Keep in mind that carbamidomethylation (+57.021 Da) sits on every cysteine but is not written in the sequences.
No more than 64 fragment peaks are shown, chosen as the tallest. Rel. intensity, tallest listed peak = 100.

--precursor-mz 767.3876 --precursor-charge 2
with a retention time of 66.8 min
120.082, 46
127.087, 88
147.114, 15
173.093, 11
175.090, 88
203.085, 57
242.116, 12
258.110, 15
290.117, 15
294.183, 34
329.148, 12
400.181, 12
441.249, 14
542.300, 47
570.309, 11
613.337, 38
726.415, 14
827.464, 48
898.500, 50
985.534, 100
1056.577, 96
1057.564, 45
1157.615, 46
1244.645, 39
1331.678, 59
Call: AMSSTASATLATFFK
How sure: 99%
Lower-ranked matches: none found
Formula: C68H108N16O22S
Explained intensity: 82%
Bond coverage: 13 of 14
Species: Brucella abortus
Precursor neutral mass: 1532.761 Da
Residues whose order the peaks leave open: A1-M2
Annotation: immonium F 120.082 | y1 147.114 | internal-TA 173.093 | a2 175.090 | b2 203.085 | b3 290.117 | y2 294.183 | y3 441.249 | y4 542.300 | y11-H2O^2 570.309 | y5 613.337 | y6 726.415 | y7 827.464 | y8 898.500 | y9 985.534 | y10 1056.577 | y11 1157.615 | y12 1244.645 | y13 1331.678

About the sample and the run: Sample from Brucella abortus. Sample conditions: strain: 104-M; material: cells. Peptides were produced with trypsin as the protease. Instrument | Q Exactive.